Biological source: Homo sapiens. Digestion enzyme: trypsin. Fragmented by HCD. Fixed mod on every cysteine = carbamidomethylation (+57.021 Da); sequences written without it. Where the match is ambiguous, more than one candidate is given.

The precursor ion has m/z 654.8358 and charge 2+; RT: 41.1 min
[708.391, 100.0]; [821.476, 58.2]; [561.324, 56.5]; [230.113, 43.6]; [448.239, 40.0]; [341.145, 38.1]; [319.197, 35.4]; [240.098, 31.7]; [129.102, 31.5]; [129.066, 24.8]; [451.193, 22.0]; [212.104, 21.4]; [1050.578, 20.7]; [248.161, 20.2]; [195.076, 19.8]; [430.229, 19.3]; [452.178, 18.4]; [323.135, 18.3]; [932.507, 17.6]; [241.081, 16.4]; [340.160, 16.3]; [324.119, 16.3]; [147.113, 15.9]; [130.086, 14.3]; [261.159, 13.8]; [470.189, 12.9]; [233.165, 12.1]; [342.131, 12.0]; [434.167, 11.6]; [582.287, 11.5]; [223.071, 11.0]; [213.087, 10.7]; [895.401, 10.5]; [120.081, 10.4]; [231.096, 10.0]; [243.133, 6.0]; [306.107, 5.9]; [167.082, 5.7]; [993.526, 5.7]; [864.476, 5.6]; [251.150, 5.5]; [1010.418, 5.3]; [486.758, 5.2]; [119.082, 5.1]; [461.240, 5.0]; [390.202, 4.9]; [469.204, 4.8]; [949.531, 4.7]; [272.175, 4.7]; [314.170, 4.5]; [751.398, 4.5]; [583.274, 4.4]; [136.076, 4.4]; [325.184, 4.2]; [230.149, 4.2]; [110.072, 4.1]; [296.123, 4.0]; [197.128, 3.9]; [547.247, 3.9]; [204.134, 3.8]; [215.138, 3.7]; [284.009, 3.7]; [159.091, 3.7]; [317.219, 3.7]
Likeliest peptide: EQTQLFIEATK via the M+1 peak
Probability: 80%
Close rivals: EQ[Deamidated]TQLFIEATK, 5%
Either deamidation, or the instrument picked a heavier isotope.
Organism: Homo sapiens
Observed mass: 1307.657 Da (M+1 peak)
Interpreted peaks, taking the likeliest candidate:
* 147.113 = y1 +K
* 248.161 = y2 +T
* 319.197 = y3 +A
* 448.239 = y4 +E
* 561.324 = y5 +I
* 708.391 = y6 +F
* 821.476 = y7 +L
* 949.531 = y8 +Q
* 1050.578 = y9 +T
* 129.102 = y1-H2O
* 130.086 = y1-NH3
* 230.149 = y2-H2O
* 430.229 = y4-H2O
* 932.507 = y8-NH3
* 240.098 = b2-H2O
* 241.081 = b2-NH3
* 341.145 = b3-H2O
* 342.131 = b3-NH3
* 469.204 = b4-H2O
* 470.189 = b4-NH3
* 582.287 = b5-H2O
* 583.274 = b5-NH3
* 230.113 = a2
* 215.138 = internal IE-CO
* 233.165 = internal LF-CO
* 243.133 = internal IE
* 261.159 = internal LF
* 314.170 = internal IEA
* 390.202 = internal FIE
* 461.240 = internal FIEA
* 120.081 = imm. F